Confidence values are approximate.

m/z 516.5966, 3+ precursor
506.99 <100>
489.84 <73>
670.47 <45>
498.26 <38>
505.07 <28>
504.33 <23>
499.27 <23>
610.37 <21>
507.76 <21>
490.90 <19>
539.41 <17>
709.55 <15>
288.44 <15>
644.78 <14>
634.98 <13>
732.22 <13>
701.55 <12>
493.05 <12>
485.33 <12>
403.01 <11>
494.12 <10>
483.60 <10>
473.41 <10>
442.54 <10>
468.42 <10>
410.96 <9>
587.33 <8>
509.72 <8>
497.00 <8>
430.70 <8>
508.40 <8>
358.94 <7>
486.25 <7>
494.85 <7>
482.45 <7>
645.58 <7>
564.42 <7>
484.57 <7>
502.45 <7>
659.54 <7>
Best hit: AHAGQVTC(pam)VAASPHK
Reliability: 0.85
Chemical formula: C65H106N22O20S
Calculated monoisotopic mass: 1546.7674 Da
Error: +0.3 ppm
Intensity explained: 24%
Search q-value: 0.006
Protein: Methylosome protein WDR77 (Wdr77, Q99J09)
Protein positions: 165-179
Protein's organism: Mus musculus
Observed mass: 1546.768 Da
Labelled peaks:
468.42 → y(4)
539.41 → y(5)
610.37 → y(6)
709.55 → y(7)
442.54 → y(8)++
493.05 → y(9)++
634.98 → y(12)++
670.47 → y(13)++
564.42 → b(6)
701.55 → b(14)++

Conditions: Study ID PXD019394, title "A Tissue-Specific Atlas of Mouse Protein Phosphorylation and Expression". The sample material stems from Mus musculus. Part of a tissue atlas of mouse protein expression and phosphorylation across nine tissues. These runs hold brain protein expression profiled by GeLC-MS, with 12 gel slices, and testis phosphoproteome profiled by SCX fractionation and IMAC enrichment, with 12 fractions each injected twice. Sample conditions: run type: fraction series; material: brain; extract: whole proteome, in-gel tryptic digest; fraction: 9. Cleaved with trypsin. Precursors were fragmented using CID; instrument: LTQ Orbitrap. Fragment tolerance: 0.5 m/z.